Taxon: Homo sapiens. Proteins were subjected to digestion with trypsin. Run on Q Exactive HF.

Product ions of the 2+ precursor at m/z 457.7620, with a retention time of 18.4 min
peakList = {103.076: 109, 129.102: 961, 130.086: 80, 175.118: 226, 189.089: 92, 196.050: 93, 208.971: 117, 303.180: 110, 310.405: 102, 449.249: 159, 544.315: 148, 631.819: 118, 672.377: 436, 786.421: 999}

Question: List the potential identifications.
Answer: KNQQLQR 0.99

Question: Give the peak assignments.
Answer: 175.118 is y1, 303.180 is y2, 544.315 is y4, 672.377 is y5, 786.421 is y6, 449.249 is precursor-NH3++